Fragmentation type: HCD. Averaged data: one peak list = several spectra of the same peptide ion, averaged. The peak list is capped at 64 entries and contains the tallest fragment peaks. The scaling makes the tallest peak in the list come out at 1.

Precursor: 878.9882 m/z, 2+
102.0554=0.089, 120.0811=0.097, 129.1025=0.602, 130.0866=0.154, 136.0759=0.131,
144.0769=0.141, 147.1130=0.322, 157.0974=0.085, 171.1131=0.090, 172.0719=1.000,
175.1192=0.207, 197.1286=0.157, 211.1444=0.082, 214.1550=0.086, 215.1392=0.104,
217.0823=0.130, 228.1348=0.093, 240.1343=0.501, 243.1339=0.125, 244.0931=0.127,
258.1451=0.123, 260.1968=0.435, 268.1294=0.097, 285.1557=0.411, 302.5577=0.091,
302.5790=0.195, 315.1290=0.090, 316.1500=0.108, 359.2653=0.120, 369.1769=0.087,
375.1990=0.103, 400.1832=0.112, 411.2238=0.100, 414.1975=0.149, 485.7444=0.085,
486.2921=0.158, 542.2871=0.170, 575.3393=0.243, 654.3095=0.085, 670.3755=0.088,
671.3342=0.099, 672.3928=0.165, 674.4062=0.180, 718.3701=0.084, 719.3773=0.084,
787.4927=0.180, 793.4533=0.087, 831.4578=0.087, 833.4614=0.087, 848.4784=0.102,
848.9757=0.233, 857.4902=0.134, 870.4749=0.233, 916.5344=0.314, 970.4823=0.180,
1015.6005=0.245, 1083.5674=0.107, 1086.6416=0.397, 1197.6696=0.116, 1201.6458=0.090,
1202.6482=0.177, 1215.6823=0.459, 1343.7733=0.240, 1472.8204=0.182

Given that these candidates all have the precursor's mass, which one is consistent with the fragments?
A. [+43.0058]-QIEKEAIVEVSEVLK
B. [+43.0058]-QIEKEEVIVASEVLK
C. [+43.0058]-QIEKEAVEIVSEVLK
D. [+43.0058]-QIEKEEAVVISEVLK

Option: C; peptide: [+43.0058]-QIEKEAVEIVSEVLK.

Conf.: 0.99
Fragment annotation:
172.0719: b1+
129.1025: y1-H2O+
240.1343: internal EK-H2O
1215.6823: y11+
260.1968: y2+
285.1557: b2+
1086.6416: y10+
147.1130: y1+
916.5344: y8+
1015.6005: y9+
575.3393: y5+
1343.7733: y12+
870.4749: precursor-NH3++
1472.8204: y13+
970.4823: b8+
787.4927: y7+
674.4062: y6+
542.2871: b4+
672.3928: y12++
130.0866: y1-NH3+
414.1975: b3+
144.0769: a1+
217.0823: internal SE
243.1339: internal IE
258.1451: internal EK
359.2653: y3+
1197.6696: y11-H2O+
316.1500: internal VSE
1083.5674: b9+
215.1392: internal IE-CO
671.3342: b5+
268.1294: b2-NH3+
171.1131: internal AV
102.0554: immonium E
793.4533: y14++
654.3095: b5-NH3+
485.7444: b8++